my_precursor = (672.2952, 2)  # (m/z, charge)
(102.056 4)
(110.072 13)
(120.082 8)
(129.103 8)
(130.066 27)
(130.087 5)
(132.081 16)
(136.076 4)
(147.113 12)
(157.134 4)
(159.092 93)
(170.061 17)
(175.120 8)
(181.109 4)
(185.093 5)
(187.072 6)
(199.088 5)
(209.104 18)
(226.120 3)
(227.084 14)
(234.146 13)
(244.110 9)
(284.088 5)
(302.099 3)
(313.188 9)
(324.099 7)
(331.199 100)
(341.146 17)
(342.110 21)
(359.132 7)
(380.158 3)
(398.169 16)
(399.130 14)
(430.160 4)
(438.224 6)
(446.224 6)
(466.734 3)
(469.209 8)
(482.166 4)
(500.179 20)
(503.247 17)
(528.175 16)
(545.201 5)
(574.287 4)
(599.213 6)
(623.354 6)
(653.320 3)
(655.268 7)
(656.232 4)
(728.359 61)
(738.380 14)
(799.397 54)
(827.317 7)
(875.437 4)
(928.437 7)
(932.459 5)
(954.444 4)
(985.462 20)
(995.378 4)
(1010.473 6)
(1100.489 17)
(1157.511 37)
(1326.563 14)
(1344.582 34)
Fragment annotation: 147.113 (y1 +K), 234.146 (y2 +S), 331.199 (y3 +P), 446.224 (y4 +D), 503.247 (y5 +G), 574.287 (y6 +A), 728.359 (y8 +GP), 799.397 (y9 +A), 928.437 (y10 +E), 985.462 (y11 +G), 1100.489 (y12 +D), 1157.511 (y13 +G), 244.110 (b2 +WG), 359.132 (b3 +D), 545.201 (b5 +GE), 129.103 (y1-H2O), 130.087 (y1-NH3), 313.188 (y3-H2O), 185.093 (internal-PS), 187.072 (internal-GE), 226.120 (internal-AGP), 284.088 (internal-DGE-H2O), 302.099 (internal-DGE), 341.146 (internal-PAGD), 102.056 (imm E), 159.092 (imm W)
Best candidate: WGDGEAGPAGDPSK
Confidence: 0.99
Mods: none
Calculated mass: 1342.5790 Da
Error: -2.3 ppm
Cleavages seen: 12 of 13
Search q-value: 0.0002
Source protein: Esterase (SRIMR7_14750, A0ABY3Z4L6)
Species: Streptomyces rimosus
Precursor neutral mass: 1342.576 Da
Residues whose order the peaks leave open: G7-P8

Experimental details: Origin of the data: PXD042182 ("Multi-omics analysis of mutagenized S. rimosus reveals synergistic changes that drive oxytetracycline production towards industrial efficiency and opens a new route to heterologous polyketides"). Sampled organism(s): Streptomyces rimosus subsp. rimosus. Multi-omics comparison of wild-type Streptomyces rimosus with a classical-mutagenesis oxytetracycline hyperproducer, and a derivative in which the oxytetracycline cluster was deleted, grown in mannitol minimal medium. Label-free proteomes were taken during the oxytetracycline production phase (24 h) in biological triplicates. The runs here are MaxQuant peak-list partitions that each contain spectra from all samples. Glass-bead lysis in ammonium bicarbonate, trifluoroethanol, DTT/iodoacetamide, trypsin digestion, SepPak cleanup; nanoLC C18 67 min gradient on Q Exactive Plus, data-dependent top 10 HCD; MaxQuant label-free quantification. The proteins had been digested by trypsin. The software merged each recognised isotope cluster into one peak at charge 1.